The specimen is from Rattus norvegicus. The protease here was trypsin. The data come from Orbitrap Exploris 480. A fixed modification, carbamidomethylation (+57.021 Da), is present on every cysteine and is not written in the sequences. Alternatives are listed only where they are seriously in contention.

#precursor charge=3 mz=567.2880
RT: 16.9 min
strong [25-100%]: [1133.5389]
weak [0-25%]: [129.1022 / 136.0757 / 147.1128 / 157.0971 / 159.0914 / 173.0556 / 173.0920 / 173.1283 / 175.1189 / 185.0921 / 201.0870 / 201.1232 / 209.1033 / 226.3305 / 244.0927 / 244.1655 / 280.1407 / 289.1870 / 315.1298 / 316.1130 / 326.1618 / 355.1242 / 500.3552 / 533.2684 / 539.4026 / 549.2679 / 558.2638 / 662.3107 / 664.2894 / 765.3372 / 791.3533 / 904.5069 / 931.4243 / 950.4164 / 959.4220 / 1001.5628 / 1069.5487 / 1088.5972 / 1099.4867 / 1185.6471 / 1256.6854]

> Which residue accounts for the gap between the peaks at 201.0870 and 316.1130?
The peaks are 115.0260 apart, matching aspartate (D) with residue mass 115.0269.

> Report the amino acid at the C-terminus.
Lysine, K.

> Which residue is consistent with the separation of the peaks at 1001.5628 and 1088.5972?
Taking the difference yields 87.0344, in agreement with serine (S), residue mass 87.0320.

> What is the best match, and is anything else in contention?
1. AEDGAAPSPSSETPKKK, high

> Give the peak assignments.
ion	m/z
y(1)	147.1128
y(4)	500.3552
y(8)	904.5069
y(9)	1001.5628
y(10)	1088.5972
y(11)	1185.6471
y(12)	1256.6854
b(2)	201.0870
b(3)	316.1130
y(1)-H2O	129.1022
b(4)-H2O	355.1242
a(2)	173.0920
internal DGA	244.0927
internal DGAA	315.1298
Likely interfering peptide: WREEQTER (2+, m/z 567.27): y(1) 175.1189, y(4) 533.2684, y(5) 662.3107, y(6) 791.3533, b(7) 959.4220